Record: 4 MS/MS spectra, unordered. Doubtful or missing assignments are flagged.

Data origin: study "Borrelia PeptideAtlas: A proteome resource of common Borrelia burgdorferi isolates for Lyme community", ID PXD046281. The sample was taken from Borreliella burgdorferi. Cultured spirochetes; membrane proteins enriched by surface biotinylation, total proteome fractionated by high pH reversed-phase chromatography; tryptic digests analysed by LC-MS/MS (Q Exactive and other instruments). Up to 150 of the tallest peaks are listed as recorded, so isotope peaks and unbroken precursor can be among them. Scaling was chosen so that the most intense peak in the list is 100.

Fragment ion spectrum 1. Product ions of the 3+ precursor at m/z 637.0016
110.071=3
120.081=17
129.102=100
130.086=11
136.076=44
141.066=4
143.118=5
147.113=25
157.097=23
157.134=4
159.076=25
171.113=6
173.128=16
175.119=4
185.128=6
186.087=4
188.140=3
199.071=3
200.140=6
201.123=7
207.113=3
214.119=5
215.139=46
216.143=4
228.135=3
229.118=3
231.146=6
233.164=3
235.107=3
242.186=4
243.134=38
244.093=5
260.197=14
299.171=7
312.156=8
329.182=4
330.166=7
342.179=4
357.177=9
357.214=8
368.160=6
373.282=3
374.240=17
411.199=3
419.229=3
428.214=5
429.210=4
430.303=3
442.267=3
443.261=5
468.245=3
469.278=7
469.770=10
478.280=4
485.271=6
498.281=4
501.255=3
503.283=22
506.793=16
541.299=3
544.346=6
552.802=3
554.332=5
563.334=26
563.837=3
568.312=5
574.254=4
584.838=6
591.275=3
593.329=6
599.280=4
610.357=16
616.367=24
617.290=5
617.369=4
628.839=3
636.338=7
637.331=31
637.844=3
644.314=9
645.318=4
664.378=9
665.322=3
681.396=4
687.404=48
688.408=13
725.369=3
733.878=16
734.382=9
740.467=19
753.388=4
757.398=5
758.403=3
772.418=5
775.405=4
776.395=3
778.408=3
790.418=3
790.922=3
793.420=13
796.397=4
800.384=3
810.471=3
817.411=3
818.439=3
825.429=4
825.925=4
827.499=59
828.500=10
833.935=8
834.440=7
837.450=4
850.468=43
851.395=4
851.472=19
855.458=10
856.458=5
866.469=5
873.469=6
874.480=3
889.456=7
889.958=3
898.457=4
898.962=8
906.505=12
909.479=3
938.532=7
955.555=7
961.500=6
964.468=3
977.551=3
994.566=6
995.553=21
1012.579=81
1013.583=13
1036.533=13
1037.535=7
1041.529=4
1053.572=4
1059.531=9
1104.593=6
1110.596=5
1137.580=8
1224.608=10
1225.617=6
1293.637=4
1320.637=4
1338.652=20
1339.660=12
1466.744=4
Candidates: not identified

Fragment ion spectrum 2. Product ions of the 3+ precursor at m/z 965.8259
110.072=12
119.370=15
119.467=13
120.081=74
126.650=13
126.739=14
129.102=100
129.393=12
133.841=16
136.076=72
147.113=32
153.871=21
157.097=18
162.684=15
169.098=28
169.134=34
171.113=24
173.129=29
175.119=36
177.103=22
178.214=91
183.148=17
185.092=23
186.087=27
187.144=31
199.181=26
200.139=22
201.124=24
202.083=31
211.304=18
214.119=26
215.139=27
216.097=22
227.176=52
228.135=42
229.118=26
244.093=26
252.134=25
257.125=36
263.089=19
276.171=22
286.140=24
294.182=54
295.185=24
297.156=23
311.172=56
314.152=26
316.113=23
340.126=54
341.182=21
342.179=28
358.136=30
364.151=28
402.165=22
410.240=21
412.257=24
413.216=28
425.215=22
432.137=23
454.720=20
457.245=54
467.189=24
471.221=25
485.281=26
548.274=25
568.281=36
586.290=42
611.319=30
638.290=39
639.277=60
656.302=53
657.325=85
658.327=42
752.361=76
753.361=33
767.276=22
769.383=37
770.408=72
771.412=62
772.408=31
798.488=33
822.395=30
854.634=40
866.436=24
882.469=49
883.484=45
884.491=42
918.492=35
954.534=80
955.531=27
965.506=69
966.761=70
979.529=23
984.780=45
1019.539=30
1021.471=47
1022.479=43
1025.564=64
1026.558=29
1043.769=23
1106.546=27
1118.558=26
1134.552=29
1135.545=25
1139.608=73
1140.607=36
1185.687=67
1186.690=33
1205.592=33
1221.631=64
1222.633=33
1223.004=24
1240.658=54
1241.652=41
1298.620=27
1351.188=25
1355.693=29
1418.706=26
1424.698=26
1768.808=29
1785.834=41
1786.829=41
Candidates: unassigned

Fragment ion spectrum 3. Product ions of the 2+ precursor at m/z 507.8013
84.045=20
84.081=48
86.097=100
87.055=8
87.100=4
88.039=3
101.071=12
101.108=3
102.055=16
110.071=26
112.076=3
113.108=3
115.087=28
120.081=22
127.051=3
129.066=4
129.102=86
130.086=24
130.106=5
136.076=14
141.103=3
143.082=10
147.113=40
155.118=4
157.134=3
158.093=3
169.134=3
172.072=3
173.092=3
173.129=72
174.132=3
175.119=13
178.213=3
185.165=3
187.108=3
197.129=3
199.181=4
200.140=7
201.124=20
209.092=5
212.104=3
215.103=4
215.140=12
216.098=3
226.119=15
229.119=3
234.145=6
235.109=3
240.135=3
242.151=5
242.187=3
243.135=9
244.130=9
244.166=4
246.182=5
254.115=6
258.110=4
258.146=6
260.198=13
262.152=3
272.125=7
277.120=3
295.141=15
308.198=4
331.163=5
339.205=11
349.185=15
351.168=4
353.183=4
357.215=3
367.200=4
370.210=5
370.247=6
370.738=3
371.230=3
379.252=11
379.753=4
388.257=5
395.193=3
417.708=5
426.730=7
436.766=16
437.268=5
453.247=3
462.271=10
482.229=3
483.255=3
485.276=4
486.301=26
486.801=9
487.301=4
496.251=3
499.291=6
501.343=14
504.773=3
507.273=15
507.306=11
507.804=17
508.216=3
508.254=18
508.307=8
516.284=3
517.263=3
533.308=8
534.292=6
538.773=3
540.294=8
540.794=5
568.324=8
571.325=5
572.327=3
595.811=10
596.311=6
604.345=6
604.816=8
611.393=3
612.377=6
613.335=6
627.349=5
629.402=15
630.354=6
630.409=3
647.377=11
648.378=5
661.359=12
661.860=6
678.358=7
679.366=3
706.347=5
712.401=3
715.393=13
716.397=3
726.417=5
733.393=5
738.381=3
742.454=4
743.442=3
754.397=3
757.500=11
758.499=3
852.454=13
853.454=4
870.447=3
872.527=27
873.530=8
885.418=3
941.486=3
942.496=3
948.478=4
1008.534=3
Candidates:
1. KN[+0.9840]INNVALK (prob. 0.90)
2. KNINN[+0.9840]VALK (prob. 0.05)
Molecular formula: C44H79N13O14
Monoisotopic mass: 1013.5869 Da
Bond coverage: 4 of 8
Stretches of unproven order: K1-N2, N4-A7
What each peak is under the best match: 84.081: imm(K-NH3), 86.097: imm(L/I), 87.055: imm(N), 87.100: imm(L/I) isotope, 101.108: a1, 129.102: y1-H2O, 130.086: y1-NH3, 130.106: y1-H2O isotope, 147.113: y1, 226.119: b2-H2O, 242.187: y2-H2O, 244.130: b2, 260.198: y2, 339.205: b3-H2O, 357.215: b3, 453.247: b4-H2O, 499.291: parent-NH3^2+, 507.804: parent^2+, 508.307: parent^2+ isotope, 738.381: b7-NH3

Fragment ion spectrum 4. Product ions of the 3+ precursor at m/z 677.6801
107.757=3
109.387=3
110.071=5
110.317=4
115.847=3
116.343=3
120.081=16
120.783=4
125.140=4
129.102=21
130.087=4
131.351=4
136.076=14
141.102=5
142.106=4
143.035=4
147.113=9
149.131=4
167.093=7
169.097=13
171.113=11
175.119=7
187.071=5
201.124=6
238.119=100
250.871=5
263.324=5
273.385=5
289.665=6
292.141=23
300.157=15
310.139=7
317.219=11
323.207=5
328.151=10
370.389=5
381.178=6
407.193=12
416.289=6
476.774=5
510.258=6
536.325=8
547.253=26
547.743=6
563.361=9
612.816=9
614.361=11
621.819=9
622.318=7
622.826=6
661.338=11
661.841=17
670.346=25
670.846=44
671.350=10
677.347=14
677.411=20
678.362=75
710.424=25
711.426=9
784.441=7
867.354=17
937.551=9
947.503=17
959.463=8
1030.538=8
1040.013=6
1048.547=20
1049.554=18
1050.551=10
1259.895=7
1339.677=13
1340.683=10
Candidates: no peptide assigned